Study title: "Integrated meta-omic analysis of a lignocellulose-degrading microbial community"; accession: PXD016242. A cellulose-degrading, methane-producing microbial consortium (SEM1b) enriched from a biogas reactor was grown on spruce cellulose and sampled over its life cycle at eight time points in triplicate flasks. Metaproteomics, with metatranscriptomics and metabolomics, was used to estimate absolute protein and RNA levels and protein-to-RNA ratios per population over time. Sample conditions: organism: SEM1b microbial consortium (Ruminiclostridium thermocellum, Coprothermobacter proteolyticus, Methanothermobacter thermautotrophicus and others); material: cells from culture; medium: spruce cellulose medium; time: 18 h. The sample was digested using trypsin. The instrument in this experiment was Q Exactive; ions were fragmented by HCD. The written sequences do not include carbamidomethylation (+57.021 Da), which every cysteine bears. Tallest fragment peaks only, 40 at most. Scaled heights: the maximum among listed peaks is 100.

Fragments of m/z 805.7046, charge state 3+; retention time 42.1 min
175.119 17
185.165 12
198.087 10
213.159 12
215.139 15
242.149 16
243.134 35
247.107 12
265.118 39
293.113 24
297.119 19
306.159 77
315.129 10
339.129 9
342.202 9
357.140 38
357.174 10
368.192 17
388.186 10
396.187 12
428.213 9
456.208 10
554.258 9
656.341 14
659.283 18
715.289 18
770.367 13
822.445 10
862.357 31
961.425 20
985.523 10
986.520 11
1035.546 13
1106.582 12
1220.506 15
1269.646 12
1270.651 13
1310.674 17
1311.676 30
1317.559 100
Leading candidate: EANVENINTIPGSDVFYMDMR
P(correct): 90%
Could also be: none in contention
Elemental formula: C103H159N27O36S2; Calculated monoisotopic mass: 2414.0882 Da; Precursor mass error: +1.5 ppm; Share of listed intensity explained: 54%; Protein: Succinyl-diaminopimelate desuccinylase (COPRO5265_0246, B5Y767); Location: 263-283; Protein's organism: Coprothermobacter proteolyticus; Measured neutral mass: 2414.092 Da
Fragment matches: y11 1317.559; y2 306.159; internal PGSD 357.140; y6 862.357; y7 961.425; b3-H2O 297.119; y11++ 659.283; y5 715.289; y1 175.119; internal TI 215.139; y10 1220.506; b7 770.367; b4-H2O 396.187; internal PGSDV 456.208; internal ENI 357.174; b3 315.129
Another precursor seems to contribute: GAIVYAGVDYEAILR (2+, m/z 805.43): b3 242.149; y9 1035.546; y10 1106.582; y11 1269.646